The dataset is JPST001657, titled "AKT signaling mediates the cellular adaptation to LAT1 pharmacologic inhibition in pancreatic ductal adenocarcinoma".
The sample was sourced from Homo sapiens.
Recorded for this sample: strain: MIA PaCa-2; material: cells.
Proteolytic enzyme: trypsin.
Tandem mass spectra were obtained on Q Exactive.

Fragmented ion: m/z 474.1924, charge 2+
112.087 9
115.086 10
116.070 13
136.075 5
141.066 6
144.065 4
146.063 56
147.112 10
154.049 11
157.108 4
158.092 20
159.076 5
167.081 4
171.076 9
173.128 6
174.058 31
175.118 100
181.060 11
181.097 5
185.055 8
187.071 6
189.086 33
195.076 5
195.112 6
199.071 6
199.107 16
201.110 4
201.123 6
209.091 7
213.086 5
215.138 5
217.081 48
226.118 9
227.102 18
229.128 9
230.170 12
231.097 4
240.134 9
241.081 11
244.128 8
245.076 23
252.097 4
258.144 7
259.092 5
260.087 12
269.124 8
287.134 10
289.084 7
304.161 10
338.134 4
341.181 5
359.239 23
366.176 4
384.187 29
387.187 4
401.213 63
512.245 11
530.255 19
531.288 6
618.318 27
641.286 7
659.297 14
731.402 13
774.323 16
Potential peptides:
#1 (ac)-MDEEPER - 99%
Calculated mass: 946.3702 Da
Matched intensity: 61%
Cleavages seen: 6 of 6
Precursor neutral mass: 946.370 Da
Order taken from the database: none
Fragment ions: 112.09 -> imm R-NH3, 146.06 -> a1, 157.11 -> y1-H2O, 158.09 -> y1-NH3, 174.06 -> b1, 175.12 -> y1, 199.11 -> int(EP-CO), 209.09 -> int(EP-H2O), 217.08 -> int(DE-CO), 227.10 -> int(EP), 231.10 -> int(EE-CO), 241.08 -> int(EE-H2O), 245.08 -> int(DE), 259.09 -> int(EE), 287.13 -> y2-NH3, 289.08 -> b2, 304.16 -> y2, 384.19 -> y3-NH3, 401.21 -> y3, 512.25 -> y4-H2O, 530.26 -> y4, 641.29 -> y5-H2O, 659.30 -> y5, 774.32 -> y6